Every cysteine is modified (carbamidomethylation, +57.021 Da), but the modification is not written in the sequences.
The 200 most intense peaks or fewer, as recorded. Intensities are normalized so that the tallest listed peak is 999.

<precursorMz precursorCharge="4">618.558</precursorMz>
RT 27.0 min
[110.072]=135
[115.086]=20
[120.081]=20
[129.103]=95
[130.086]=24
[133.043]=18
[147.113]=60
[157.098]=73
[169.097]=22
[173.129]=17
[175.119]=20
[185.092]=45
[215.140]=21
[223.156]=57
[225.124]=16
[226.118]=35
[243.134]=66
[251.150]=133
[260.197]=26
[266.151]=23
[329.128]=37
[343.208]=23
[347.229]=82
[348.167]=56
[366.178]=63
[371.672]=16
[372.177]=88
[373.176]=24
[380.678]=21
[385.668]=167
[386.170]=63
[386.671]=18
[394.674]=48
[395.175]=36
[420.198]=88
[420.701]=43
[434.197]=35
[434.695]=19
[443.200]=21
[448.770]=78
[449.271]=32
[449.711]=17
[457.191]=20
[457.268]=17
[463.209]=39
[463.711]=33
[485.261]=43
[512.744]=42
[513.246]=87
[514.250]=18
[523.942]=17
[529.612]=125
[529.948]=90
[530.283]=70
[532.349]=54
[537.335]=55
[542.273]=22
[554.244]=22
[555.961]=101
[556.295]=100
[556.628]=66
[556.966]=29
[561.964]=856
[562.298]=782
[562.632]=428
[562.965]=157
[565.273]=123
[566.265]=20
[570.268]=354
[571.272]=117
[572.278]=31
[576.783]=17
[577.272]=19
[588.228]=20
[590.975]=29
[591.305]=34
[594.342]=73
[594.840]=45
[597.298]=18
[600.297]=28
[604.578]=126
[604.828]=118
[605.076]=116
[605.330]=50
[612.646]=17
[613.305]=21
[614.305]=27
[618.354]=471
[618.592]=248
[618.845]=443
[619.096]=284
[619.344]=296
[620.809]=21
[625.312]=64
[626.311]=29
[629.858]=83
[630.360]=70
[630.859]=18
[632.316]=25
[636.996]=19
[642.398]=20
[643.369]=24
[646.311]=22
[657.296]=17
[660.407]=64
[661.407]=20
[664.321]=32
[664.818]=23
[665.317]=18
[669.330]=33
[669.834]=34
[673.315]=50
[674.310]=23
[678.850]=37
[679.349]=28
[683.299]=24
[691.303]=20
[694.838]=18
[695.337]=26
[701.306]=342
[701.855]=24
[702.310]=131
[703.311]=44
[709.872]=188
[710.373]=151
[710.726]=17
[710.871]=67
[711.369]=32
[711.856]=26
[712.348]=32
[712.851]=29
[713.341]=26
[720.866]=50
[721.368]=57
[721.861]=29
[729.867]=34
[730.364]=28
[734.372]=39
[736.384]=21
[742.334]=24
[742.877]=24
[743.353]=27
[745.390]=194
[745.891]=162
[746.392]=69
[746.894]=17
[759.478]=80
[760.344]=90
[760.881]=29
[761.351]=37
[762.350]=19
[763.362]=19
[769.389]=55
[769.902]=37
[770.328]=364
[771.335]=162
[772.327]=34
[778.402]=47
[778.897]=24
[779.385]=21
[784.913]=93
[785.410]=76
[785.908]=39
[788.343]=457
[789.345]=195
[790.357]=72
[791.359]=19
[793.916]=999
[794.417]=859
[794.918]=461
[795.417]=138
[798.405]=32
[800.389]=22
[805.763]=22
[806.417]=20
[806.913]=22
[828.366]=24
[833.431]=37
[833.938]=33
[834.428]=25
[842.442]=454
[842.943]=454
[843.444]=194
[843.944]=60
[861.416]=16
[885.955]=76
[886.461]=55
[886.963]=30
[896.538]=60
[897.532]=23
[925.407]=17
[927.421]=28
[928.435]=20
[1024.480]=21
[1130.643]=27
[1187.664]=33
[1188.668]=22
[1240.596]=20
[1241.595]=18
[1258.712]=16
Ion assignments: 147.113: y1 | 260.197: y2 | 347.229: y3 | 532.349: y5 | 660.407: y6 | 759.478: y7 | 896.538: y8 | 448.770: y8++ | 1130.643: y10 | 1187.664: y11 | 594.342: y11++ | 1258.712: y12 | 629.858: y12++ | 709.872: y13++ | 745.390: y14++ | 793.916: y15++ | 529.612: y15+++ | 842.442: y16++ | 561.964: y16+++ | 885.955: y17++ | 590.975: y17+++ | 251.150: b2 | 366.178: b3 | 513.246: b4 | 570.268: b5 | 701.306: b6 | 788.343: b7 | 394.674: b7++ | 443.200: b8++ | 129.103: y1-H2O | 130.086: y1-NH3 | 642.398: y6-H2O | 736.384: y14-H2O++ | 784.913: y15-H2O++ | 833.431: y16-H2O++ | 348.167: b3-H2O | 683.299: b6-H2O | 770.328: b7-H2O | 385.668: b7-H2O++ | 434.197: b8-H2O++ | 223.156: a2 | 542.273: a5 | 673.315: a6 | 760.344: a7 | 614.305: parent-NH3++++ | 157.098: int SP-CO | 169.097: int PA | 185.092: int SP | 226.118: int AGP | 266.151: int PPA | 329.128: int PAC | 372.177: int PHH | 457.191: int PACAG | 554.244: int PPACAG | 110.072: imm(H) | 120.081: imm(F) | 133.043: imm(C(cam)) | 386.170: b7-H2O++ M+1 | 386.671: b7-H2O++ M+2 | 395.175: b7++ M+1 | 434.695: b8-H2O++ M+1 | 449.271: y8++ M+1 | 514.250: b4 M+1 | 529.948: y15+++ M+1 | 530.283: y15+++ M+2 | 562.298: y16+++ M+1 | 562.632: y16+++ M+2 | 562.965: y16+++ M+3 | 571.272: b5 M+1 | 572.278: b5 M+2 | 591.305: y17+++ M+1 | 594.840: y11++ M+1 | 630.360: y12++ M+1 | 630.859: y12++ M+2 | 661.407: y6 M+1 | 702.310: b6 M+1 | 703.311: b6 M+2 | 710.373: y13++ M+1 | 710.871: y13++ M+2 | 711.369: y13++ M+3 | 745.891: y14++ M+1 | 746.392: y14++ M+2 | 746.894: y14++ M+3 | 761.351: a7 M+1 | 762.350: a7 M+2 | 771.335: b7-H2O M+1 | 785.410: y15-H2O++ M+1 | 785.908: y15-H2O++ M+2 | 789.345: b7 M+1 | 794.417: y15++ M+1 | 794.918: y15++ M+2 | 795.417: y15++ M+3 | 833.938: y16-H2O++ M+1 | 842.943: y16++ M+1 | 843.444: y16++ M+2 | 843.944: y16++ M+3 | 886.461: y17++ M+1 | 886.963: y17++ M+2 | 1188.668: y11 M+1
Top candidate: HLDFGMSPPACAGPHHVQGKSLK, 99%
Elemental formula: C108H167N33O30S2
Monoisotopic mass: 2470.1998 Da
Order not fixed by the main ion series: H1-L2, P14-H15, G19-K20

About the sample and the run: The sample: run type: standard. The fragments were produced by HCD. Source: synthetic peptides.